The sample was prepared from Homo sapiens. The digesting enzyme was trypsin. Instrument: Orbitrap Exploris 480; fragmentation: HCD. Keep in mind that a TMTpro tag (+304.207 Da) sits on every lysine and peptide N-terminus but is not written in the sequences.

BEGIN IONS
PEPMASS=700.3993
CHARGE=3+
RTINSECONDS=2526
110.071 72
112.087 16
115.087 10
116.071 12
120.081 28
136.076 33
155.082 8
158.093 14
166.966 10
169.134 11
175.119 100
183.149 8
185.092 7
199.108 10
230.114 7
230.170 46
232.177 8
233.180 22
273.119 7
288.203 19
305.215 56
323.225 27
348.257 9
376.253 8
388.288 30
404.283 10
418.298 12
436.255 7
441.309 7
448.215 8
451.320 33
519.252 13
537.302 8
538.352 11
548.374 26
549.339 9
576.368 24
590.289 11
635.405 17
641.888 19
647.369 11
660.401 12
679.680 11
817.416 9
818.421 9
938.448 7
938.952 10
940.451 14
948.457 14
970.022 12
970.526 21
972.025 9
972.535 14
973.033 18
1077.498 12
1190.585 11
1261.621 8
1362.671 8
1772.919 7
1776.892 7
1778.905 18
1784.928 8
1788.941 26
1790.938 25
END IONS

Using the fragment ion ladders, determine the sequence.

The precursor ion at m/z 700.3993 carries charge 3+, so its neutral mass is 2098.176 Da.

Here is the y series, read from the C-terminus and starting from water plus a proton (19.018):
y1 175.119: +156.101 = R
y 448.215: +273.096 = a gap consistent with S + W
y 519.252: +71.037 = A
y 590.289: +71.037 = A
y 817.416: +227.127 = a gap consistent with A + R, or L/I + N, or Q + V
y 948.457: +131.041 = M
y 1077.498: +129.041 = E
y 1190.585: +113.087 = L/I
y 1261.621: +71.036 = A
y 1362.671: +101.050 = T
End of the y ladder to MH+: 736.51 = K(+304.21) with the terminal +304.21

Together the steps give KTALEM[227.127 Da]AA[273.096 Da]R, with each open stretch written as its mass. Mass does not tell L from I, so L stands for either.

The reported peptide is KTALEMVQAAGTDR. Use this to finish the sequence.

The gap of 227.127 is VQ, calculated 227.127.
The gap of 273.096 is GTD, calculated 273.096.
Calculated mass 2098.170 Da; observed 2098.176 Da.

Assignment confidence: 99%
Peak labels: 175.12 y1 | 448.22 y4 | 519.25 y5 | 590.29 y6 | 817.42 y8 | 948.46 y9 | 1077.50 y10 | 1190.59 y11 | 1261.62 y12 | 1362.67 y13 | 576.37 b5++ | 641.89 b6++ | 158.09 y1-NH3 | 273.12 y2-NH3 | 230.11 internal AGT | 112.09 Imm-R-NH3 | 305.22 intact tag | 818.42 y8 isotope